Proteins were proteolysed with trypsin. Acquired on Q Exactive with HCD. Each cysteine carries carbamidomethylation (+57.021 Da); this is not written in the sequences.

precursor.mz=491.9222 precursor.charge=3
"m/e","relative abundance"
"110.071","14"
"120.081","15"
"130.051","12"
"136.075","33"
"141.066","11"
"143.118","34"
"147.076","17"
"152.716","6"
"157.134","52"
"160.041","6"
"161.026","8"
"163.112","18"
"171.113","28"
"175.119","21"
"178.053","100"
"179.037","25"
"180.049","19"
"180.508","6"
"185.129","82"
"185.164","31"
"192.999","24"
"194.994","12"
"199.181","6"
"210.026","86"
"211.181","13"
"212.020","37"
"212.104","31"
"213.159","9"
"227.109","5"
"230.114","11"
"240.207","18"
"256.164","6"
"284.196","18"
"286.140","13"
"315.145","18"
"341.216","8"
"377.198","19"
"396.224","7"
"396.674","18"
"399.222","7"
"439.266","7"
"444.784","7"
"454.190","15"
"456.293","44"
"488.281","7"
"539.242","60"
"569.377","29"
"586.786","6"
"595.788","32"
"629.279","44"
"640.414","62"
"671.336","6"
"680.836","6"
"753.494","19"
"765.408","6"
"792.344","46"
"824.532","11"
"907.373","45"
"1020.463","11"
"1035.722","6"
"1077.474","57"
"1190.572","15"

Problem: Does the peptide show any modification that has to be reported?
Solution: None.

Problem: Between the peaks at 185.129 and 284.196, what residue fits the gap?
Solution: The distance between the peaks is 99.067, which fits the residue mass of valine (V), 99.068.

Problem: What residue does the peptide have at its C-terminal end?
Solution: Arginine, symbol R.

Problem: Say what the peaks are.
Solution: y(1) at 175.119, y(3) at 377.198, y(5) at 629.279, y(5)++ at 315.145, y(6) at 792.344, y(6)++ at 396.674, y(7) at 907.373, y(7)++ at 454.190, y(8) at 1020.463, y(9) at 1077.474, y(9)++ at 539.242, y(10) at 1190.572, y(10)++ at 595.788, y(12)++ at 680.836, b(2) at 185.129, b(3) at 284.196, y(10)-H2O++ at 586.786, a(2) at 157.134, internal AV-CO at 143.118, internal AV at 171.113, internal VL-CO at 185.164, internal VL at 213.159, internal GLD at 286.140, internal AVLG at 341.216, internal LGLD at 399.222, immonium H at 110.071, immonium Y at 136.075

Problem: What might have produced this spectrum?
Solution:
* IAVLGLDYHDMAR (confidence 99%)

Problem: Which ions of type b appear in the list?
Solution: b2 and b3.